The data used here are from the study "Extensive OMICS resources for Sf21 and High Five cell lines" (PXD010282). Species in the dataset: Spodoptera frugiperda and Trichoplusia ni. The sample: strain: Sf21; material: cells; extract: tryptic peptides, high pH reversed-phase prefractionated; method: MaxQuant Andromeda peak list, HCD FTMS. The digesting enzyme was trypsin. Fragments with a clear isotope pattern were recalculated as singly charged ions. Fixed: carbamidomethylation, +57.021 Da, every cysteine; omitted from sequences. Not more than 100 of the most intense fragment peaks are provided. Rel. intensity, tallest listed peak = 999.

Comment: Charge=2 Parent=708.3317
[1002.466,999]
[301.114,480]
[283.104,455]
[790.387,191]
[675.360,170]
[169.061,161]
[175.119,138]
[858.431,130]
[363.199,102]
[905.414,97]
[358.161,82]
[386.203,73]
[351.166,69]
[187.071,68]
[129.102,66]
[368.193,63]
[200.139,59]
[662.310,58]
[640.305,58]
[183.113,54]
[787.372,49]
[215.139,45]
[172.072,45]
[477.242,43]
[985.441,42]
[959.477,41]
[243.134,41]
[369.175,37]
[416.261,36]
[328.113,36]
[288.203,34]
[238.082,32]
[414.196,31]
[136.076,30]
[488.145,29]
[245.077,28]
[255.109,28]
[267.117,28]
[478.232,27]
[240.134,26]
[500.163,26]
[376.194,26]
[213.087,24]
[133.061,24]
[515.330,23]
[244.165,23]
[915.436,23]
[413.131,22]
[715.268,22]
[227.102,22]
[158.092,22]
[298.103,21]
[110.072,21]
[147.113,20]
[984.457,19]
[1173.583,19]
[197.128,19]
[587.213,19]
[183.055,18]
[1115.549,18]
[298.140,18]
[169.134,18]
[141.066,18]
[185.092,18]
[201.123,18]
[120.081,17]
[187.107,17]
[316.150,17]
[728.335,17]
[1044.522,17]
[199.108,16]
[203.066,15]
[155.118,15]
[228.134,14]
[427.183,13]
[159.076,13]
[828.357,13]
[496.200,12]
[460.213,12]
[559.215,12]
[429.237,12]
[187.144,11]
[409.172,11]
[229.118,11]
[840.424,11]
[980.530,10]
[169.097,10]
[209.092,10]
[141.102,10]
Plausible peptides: {"EGNIPDDCVQLR": 0.99}
Modifications: only the fixed ones; Precursor mass error: -1.6 ppm; Explained intensity: 65%; Bond coverage: 10 of 11; Precursor neutral mass: 1414.649 Da; Stretches of unproven order: E1-G2
Fragment ions: 158.09 [y_1-NH3], 159.08 [a_2], 169.06 [b_2-H2O], 172.07 [int. GN], 175.12 [y_1], 185.09 [int. PD-CO], 187.07 [b_2], 200.14 [int. NI-CO], 213.09 [int. PD], 228.13 [int. NI], 283.10 [b_3-H2O], 288.20 [y_2], 301.11 [b_3], 328.11 [int. PDD], 386.20 [a_4], 414.20 [b_4], 416.26 [y_3], 488.15 [int. PDDC], 515.33 [y_4], 587.21 [int. PDDCV], 675.36 [y_5], 715.27 [int. PDDCVQ], 790.39 [y_6], 905.41 [y_7], 984.46 [y_8-H2O], 985.44 [y_8-NH3], 1002.47 [y_8], 1115.55 [y_9]